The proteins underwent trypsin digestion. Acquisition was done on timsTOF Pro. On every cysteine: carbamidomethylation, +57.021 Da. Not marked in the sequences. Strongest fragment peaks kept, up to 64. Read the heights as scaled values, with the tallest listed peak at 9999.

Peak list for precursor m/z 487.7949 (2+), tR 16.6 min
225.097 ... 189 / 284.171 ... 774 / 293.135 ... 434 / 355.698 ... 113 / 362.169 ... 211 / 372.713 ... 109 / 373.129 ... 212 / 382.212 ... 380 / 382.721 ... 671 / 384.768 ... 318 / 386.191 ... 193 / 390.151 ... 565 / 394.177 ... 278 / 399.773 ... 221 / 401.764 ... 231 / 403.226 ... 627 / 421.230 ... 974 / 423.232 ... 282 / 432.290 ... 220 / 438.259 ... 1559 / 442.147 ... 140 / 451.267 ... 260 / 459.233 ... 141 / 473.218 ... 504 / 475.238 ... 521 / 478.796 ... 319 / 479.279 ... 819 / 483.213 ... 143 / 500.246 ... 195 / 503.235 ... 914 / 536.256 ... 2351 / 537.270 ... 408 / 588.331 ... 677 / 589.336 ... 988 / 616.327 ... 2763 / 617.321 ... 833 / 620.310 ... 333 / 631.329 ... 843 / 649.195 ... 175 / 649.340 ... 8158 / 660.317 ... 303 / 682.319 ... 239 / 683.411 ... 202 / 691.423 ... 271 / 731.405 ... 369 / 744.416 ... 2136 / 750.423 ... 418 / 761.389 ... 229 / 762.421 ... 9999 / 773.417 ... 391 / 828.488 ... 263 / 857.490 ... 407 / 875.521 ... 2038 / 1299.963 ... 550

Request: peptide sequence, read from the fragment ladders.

The precursor ion at m/z 487.7949 carries charge 2+, so its neutral mass is 973.575 Da.

y ladder (C-terminus first), start = water + proton (19.018):
y2 284.171: +265.153 = a gap, perhaps H + K
y3 421.230: +137.059 = H
y4 536.256: +115.026 = D
y5 649.340: +113.084 = L/I
y6 762.421: +113.081 = L/I
y7 875.521: +113.100 = L/I
The whole peptide (MH+) lies 99.06 above the last y ion, matching V

Partial sequence: VLLLDH{265.153}. Leu and Ile weigh the same, so both are written L.

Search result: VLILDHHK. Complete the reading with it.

The gap of 265.153 is HK, calculated 265.154.
Peptide mass: 973.571 Da (calculated).

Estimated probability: 0.99
Annotated peaks:
ion	m/z
y6	762.421
y5	649.340
y4	536.256
y6-18	744.416
y7	875.521
y7^2	438.259
y3	421.230
internal LDHH	503.235
y5-18	631.329
parent-17^2	479.279
y2	284.171
internal DHH	390.151
y7-18	857.490
b6	691.423
y6-18^2	372.713